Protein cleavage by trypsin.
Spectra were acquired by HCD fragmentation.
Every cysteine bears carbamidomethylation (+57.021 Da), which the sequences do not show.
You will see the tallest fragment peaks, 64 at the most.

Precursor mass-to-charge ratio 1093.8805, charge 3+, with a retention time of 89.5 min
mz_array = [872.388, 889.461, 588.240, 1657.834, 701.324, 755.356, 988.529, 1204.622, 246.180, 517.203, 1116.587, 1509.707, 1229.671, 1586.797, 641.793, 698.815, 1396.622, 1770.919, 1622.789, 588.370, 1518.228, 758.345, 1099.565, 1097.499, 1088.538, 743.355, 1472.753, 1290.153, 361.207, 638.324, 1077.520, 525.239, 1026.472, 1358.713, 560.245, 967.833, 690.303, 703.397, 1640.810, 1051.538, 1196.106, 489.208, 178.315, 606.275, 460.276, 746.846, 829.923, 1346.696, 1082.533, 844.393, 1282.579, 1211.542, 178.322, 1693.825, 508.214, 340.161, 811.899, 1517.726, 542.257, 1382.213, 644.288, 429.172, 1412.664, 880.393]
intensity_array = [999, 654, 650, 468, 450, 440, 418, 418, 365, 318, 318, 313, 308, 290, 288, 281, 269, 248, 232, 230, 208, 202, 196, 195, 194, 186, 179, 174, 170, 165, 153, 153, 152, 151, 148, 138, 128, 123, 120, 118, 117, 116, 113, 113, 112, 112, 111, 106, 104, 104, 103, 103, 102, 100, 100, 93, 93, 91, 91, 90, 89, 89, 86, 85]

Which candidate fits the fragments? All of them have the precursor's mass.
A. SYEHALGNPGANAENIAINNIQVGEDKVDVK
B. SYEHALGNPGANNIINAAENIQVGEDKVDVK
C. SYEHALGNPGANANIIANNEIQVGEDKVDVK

Candidate C, SYEHALGNPGANANIIANNEIQVGEDKVDVK.

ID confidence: secure, 99%
Fragment assignments: 246.180: y2+; 340.161: NPGA internal; 361.207: y3+; 429.172: ANNE internal; 460.276: y4+; 489.208: a4+; 517.203: b4+; 525.239: PGANAN internal; 560.245: a5+; 588.240: b5+; 588.370: y5+; 606.275: b12++; 641.793: b13++; 690.303: b14-NH3++; 698.815: b14++; 701.324: b6+; 703.397: y6+; 746.846: b15-NH3++; 755.356: b15++; 758.345: b7+; 811.899: b16++; 844.393: a8+; 872.388: b8+; 889.461: y8+; 988.529: y9+; 1097.499: b11+; 1099.565: y10-NH3+; 1116.587: y10+; 1204.622: y23++; 1211.542: b12+; 1229.671: y11+; 1282.579: b13+; 1290.153: y25++; 1346.696: y26++; 1358.713: y12+; 1382.213: y27++; 1396.622: b14+; 1472.753: y13+; 1509.707: b15+; 1517.726: b29++; 1518.228: b29++ isotope; 1586.797: y14+; 1622.789: b16+; 1640.810: y15-NH3+; 1657.834: y15+; 1693.825: b17+; 1770.919: y16+